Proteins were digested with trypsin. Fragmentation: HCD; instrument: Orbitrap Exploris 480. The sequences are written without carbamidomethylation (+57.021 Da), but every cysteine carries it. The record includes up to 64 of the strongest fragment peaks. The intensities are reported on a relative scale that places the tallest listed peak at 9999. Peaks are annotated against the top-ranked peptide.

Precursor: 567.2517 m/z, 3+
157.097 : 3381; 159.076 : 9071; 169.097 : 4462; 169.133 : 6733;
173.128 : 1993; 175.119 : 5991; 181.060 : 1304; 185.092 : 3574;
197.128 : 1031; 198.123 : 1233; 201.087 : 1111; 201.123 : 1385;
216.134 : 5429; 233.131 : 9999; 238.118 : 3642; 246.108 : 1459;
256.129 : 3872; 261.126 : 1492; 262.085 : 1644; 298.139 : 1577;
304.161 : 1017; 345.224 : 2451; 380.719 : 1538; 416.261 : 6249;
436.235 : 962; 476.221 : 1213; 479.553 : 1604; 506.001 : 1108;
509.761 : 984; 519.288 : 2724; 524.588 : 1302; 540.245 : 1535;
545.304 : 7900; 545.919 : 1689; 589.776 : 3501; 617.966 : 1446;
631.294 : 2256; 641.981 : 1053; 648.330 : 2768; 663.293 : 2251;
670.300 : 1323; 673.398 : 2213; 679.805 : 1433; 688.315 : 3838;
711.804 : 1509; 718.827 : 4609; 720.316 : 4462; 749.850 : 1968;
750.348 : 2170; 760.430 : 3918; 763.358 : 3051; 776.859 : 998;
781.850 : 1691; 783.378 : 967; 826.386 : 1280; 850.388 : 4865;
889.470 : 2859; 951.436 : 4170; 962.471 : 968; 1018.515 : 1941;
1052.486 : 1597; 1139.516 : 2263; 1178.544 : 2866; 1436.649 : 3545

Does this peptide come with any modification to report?
Yes. Modification(s): oxidation on M1 and oxidation on M4.

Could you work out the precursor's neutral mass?
Subtract 1.00728 from the m/z and multiply the result by 3: 1698.733 Da.

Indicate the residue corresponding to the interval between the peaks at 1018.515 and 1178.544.
The match is cysteine (C) with carbamidomethylation: gap 160.029, residue mass 160.031.

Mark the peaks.
y1 at 175.119 | b2-CH4SO at 197.128 | a2 at 233.131 | b2 at 261.126 | y3 at 345.224 | y7++ at 380.719 | y4 at 416.261 | y8-H2O++ at 436.235 | y9++ at 509.761 | y5 at 545.304 | precursor-CH4SO+++ at 545.919 | y10++ at 589.776 | y11-CH4SO++ at 631.294 | y11++ at 663.293 | y6 at 673.398 | y12-CH4SO++ at 688.315 | y12-NH3++ at 711.804 | y12++ at 720.316 | y7 at 760.430 | y13++ at 776.859 | y8 at 889.470 | y9 at 1018.515 | y10 at 1178.544

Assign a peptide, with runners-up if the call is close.
1. M(+15.99)LNM(+15.99)CEESKEAGIR, probability 99%

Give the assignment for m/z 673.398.
The peak at m/z 673.398 is y6: the last 6 residues (KEAGIR), charge 1+.

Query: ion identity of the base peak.
Peak at m/z 233.131, assigned a2: the first 2 residues (ML), charge 1+, minus CO.

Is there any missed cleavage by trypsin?
1; cleavage was missed after K9.

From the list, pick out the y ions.
y1, y3, y4, y5, y6, y7, y8, y9, y10, y11, y12 and y13.